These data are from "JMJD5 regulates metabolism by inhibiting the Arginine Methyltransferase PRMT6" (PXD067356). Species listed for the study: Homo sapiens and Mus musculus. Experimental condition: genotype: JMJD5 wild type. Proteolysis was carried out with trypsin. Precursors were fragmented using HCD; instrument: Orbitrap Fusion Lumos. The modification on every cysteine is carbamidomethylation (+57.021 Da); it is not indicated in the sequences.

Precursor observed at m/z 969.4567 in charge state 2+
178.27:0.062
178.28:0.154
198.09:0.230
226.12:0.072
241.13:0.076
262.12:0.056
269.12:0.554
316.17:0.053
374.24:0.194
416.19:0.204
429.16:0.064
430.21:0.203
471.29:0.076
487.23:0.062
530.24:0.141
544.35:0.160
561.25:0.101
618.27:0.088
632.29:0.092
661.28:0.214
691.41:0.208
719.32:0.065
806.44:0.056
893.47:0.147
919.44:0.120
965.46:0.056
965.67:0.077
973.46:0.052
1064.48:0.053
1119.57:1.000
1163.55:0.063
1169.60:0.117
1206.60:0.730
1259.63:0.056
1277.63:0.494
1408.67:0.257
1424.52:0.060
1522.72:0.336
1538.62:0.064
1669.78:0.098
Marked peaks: 374.24 is y3 +NLK, 544.35 is y5 +GI, 691.41 is y6 +F, 806.44 is y7 +D, 893.47 is y8 +S, 1119.57 is y10 +PE, 1206.60 is y11 +S, 1277.63 is y12 +A, 1408.67 is y13 +M, 1522.72 is y14 +N, 1669.78 is y15 +F, 919.44 is y17^2+ +PA, 198.09 is b2 +(carb)-GP, 269.12 is b3 +A, 416.19 is b4 +F, 530.24 is b5 +N, 661.28 is b6 +M, 1259.63 is y12-H2O, 241.13 is a3, 262.12 is int(FN), 316.17 is int(PAF), 429.16 is int(PESD), 430.21 is int(PAFN), 561.25 is int(PAFNM), 632.29 is int(PAFNMA)
Suggested sequence: (carb)-GPAFNMASPESDFGINLK
Certainty: strong, 90%
Could also be: none
Calculated monoisotopic mass: 1936.8989 Da | Mass error: -0.0 ppm | Intensity explained: 84% | Cleavages seen: 13 of 17 | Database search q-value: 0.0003 | Protein: Neuroblast differentiation-associated protein AHNAK (AHNAK, Q09666) | Position in protein: 5545-5562 | Order not fixed by the main ion series: P9-E10, G14-I15, N16-K18